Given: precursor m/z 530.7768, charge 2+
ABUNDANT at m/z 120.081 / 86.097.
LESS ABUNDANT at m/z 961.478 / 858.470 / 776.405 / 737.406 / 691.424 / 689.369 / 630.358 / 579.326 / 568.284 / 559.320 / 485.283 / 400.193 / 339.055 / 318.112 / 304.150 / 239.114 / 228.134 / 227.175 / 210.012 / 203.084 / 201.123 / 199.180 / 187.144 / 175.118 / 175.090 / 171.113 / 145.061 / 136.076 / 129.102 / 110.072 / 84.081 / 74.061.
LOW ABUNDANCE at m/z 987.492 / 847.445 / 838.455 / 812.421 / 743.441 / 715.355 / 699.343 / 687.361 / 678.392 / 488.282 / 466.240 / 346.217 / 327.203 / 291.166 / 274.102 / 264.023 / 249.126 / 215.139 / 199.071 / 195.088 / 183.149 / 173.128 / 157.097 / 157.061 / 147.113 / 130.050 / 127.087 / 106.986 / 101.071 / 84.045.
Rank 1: VCDIAAELAR 0.99
Elemental formula: C44H77N13O15S; Theoretical neutral mass: 1059.5383 Da; Precursor mass error: +0.7 ppm; Share of listed intensity explained: 31%; Bond coverage: 7 of 9; Organism: Homo sapiens; Observed mass: 1059.539 Da; Residues whose order the peaks leave open: E7-A9
Ion assignments: 175.118 y1, 488.282 y4, 559.320 y5, 630.358 y6, 743.441 y7, 858.470 y8, 961.478 y9, 203.084 b2, 318.112 b3, 175.090 a2, 84.045 imm(E-H2O), 86.097 imm(L/I)

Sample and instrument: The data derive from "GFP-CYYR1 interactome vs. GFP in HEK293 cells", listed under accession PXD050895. In terms of species, the sample is from Homo sapiens. Sample details: strain: HEK293; material: cell lysate; extract: GFP-Trap affinity pull-down. The sample was digested using trypsin. Recorded with HCD fragmentation (instrument: Q Exactive HF-X).